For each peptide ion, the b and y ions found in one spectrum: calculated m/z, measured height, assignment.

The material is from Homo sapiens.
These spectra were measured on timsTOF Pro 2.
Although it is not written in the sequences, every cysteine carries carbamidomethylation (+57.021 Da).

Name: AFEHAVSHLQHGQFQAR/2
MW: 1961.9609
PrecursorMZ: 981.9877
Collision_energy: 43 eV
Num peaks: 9
521.283 34 y4
556.251 47 b5
649.342 69 y5
655.320 65 b6
706.363 100 y6
971.481 71 y8
992.495 16 b9
1221.624 71 y10
1257.612 57 b11

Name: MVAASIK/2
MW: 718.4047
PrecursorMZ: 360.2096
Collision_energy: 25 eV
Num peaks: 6
231.116 60 b2
260.197 41 y2
347.229 63 y3
418.266 42 y4
489.303 47 y5
588.372 100 y6

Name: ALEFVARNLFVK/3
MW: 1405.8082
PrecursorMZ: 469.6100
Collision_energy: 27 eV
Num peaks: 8
393.250 49 y3
473.795 100 y8(2+)
547.329 62 y9(2+)
611.851 84 y10(2+)
668.393 45 y11(2+)
776.478 47 y6
847.515 44 y7
946.583 19 y8

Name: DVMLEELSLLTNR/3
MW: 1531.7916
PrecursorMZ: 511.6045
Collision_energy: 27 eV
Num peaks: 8
390.210 37 y3
503.294 68 y4
588.270 23 b5
616.378 68 y5
703.410 100 y6
717.312 45 b6
816.494 50 y7
1074.579 49 y9

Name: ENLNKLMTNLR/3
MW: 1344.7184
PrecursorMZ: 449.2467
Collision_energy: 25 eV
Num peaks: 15
288.203 24 y2
374.213 21 y6(2+)
402.246 14 y3
438.260 24 y7(2+)
495.282 28 y8(2+)
503.294 61 y4
551.824 10 y9(2+)
599.315 18 b5
608.845 18 y10(2+)
634.334 100 y5
712.399 27 b6
747.418 73 y6
843.439 24 b7
875.513 16 y7
989.556 10 y8

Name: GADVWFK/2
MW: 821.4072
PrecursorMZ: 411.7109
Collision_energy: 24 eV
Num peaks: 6
294.181 69 y2
480.261 100 y3
529.241 58 b5
579.329 62 y4
694.356 95 y5
765.393 55 y6

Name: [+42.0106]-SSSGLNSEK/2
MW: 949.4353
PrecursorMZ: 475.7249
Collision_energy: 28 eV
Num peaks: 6
477.230 90 y4
588.262 16 b6
590.314 47 y5
647.336 100 y6
734.368 90 y7
821.400 52 y8

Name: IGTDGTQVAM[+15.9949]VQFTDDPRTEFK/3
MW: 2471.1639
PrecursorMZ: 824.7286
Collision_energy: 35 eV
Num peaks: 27
272.160 24 b3
294.181 75 y2
387.187 60 b4
389.216 71 y6(2+)
446.730 100 y7(2+)
545.257 73 b6
628.301 46 y10(2+)
772.384 56 b8
777.425 71 y6
843.421 26 b9
850.901 89 y14(2+)
892.452 35 y7
900.435 49 y15(2+)
964.465 81 y16(2+)
990.456 36 b10
1007.479 38 y8
1014.988 11 y17(2+)
1043.499 90 y18(2+)
1089.525 74 b11
1090.002 56 b20(2+)
1101.013 22 y19(2+)
1108.527 28 y9
1151.536 55 y20(2+)
1163.536 90 b21(2+)
1180.047 52 y21(2+)
1255.595 40 y10
1383.654 47 y11

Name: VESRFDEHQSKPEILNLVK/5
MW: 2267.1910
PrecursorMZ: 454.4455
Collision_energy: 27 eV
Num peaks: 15
246.181 86 y2
359.265 91 y3
472.251 34 b4
564.757 76 b9(2+)
586.392 29 y5
672.321 59 b11(2+)
699.476 29 y6
720.847 49 b12(2+)
734.347 31 b6
785.368 100 b13(2+)
828.519 48 y7
863.389 94 b7
925.572 43 y8
1000.448 66 b8
1053.667 36 y9

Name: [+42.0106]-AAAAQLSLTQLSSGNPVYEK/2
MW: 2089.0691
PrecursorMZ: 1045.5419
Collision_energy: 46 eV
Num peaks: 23
256.129 77 b3
276.155 49 y2
327.166 46 b4
439.219 100 y3
455.225 40 b5
568.309 90 b6
635.340 60 y5
655.341 37 b7
749.383 32 y6
768.425 50 b8
806.404 26 y7
869.473 32 b9
893.436 26 y8
980.468 39 y9
997.531 28 b10
1093.552 34 y10
1110.615 56 b11
1197.647 40 b12
1221.611 54 y11
1322.659 26 y12
1435.743 39 y13
1522.775 9 y14
1635.859 32 y15

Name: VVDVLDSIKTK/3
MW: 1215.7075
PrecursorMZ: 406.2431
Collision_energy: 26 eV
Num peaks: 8
314.171 21 b3
376.255 23 y3
489.340 62 y4
576.372 43 y5
691.398 72 y6
804.483 100 y7
903.551 31 y8
1018.578 29 y9

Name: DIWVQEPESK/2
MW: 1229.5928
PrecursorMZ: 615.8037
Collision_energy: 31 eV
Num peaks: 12
229.118 84 b2
234.145 37 y2
415.198 51 b3
460.240 55 y4
514.266 69 b4
589.283 39 y5
642.325 20 b5
717.341 68 y6
771.367 30 b6
816.410 100 y7
1002.489 58 y8
1084.495 7 b9

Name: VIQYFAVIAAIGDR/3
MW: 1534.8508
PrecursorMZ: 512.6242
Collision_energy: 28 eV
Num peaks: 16
341.218 52 b3
347.167 46 y3
460.251 100 y4
531.289 37 y5
602.326 76 y6
651.350 38 b5
715.410 87 y7
722.387 44 b6
814.478 30 y8
821.456 36 b7
885.515 33 y9
934.540 46 b8
1005.577 35 b9
1032.584 23 y10
1076.614 29 b10
1195.647 27 y11